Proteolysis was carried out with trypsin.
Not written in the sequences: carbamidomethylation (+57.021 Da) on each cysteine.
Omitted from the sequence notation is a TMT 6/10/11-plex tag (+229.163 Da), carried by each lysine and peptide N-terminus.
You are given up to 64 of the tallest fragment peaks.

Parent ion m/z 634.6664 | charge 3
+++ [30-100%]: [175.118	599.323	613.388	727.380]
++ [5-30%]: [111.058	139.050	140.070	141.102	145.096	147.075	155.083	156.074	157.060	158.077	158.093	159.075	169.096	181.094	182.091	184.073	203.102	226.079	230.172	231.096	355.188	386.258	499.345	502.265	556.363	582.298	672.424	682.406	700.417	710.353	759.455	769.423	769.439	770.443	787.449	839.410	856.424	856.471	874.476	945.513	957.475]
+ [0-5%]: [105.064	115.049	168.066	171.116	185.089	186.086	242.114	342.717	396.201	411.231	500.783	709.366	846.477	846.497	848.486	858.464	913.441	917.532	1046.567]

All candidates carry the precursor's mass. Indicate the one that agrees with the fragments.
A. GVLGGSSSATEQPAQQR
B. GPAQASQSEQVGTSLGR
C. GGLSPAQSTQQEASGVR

A, namely GVLGGSSSATEQPAQQR. Counting the matched b and y ions gives 15 for A, 1 for B and 1 for C.

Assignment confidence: 0.99
Labelled peaks: y5 (599.323); b5 (613.388); y6 (727.380); y1 (175.118); b6 (700.417); y8 (957.475); y7 (856.424); b7 (787.449); b4 (556.363); b2 (386.258); b3 (499.345); b8 (874.476); b8-H2O (856.471); y5-NH3 (582.298); y6-NH3 (710.353); internal-PA-CO (141.102); y1-NH3 (158.093); b9 (945.513); internal-PA (169.096); a6 (672.424); internal-TE-CO (203.102); internal-TE (231.096); a7 (759.455); b6-H2O (682.406); b7-H2O (769.439); y7-NH3 (839.410); internal-SA (159.075); y4 (502.265); b10 (1046.567); internal-GG (115.049)